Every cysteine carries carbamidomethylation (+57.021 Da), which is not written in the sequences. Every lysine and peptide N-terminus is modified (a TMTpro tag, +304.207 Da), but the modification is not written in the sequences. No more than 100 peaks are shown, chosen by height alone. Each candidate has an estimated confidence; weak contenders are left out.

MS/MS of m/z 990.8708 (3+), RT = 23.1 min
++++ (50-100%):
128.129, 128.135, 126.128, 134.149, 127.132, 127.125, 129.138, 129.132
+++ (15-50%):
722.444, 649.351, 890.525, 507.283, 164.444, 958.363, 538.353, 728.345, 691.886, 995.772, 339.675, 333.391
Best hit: SDAAPAASDSKPSSAEPAPSSK, probability 60%
Fragment assignments:
538.353: y2 +SK
722.444: y4 +PS
890.525: y6 +PA
507.283: b2 +SD
649.351: b4 +AA
126.128: reporter ion
127.125: reporter ion
127.132: reporter ion
128.129: reporter ion
128.135: reporter ion
129.132: reporter ion
129.138: reporter ion
134.149: reporter ion

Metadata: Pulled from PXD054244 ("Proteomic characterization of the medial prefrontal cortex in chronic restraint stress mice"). The sample analysed here came from Mus musculus. The sample: material: medial prefrontal cortex. The sample was digested using trypsin. Acquisition instrument: Orbitrap Fusion Lumos.